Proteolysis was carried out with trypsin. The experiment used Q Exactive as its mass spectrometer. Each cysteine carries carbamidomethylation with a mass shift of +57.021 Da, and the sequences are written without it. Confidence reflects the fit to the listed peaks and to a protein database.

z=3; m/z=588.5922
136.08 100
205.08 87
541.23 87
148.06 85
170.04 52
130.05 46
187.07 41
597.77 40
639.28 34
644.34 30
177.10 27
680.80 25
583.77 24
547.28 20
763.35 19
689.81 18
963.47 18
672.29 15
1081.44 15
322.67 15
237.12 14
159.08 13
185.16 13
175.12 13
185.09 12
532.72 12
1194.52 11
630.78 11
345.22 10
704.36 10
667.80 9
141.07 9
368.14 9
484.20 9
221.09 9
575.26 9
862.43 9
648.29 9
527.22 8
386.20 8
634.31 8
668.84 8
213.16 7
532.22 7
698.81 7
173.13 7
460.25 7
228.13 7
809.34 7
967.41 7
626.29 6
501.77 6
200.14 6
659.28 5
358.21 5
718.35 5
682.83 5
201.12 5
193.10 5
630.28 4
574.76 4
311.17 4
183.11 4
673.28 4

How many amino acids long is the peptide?
A total of 16 residues.

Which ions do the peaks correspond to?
{"y1-H2O+": 130.05, "immonium Y": 136.08, "int(SA-H2O)": 141.07, "y1+": 148.06, "int(SA)": 159.08, "a2+": 177.10, "y2-H2O+": 187.07, "int(YG-CO)": 193.10, "int(NL-CO)": 200.14, "y2+": 205.08, "int(YG)": 221.09, "int(NL)": 228.13, "y3+": 368.14, "int(SANL)": 386.20, "b9++": 484.20, "b10-H2O++": 532.22, "b10-NH3++": 532.72, "b10++": 541.23, "b11++": 597.77, "b12-H2O++": 639.28, "b12++": 648.29, "b13-H2O++": 689.81, "b13++": 698.81, "b7+": 809.34, "b9+": 967.41, "b10+": 1081.44, "b11+": 1194.52}

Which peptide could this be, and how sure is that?
GFNDTHHSANLTTYGE - 99%

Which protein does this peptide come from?
Bifunctional protein (Ribonuclease H/phosphoglycerate mutase) (FRAAL2221, Q0RNL6), residues 379 to 394.

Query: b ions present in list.
b7, b9, b10, b11, b12 and b13.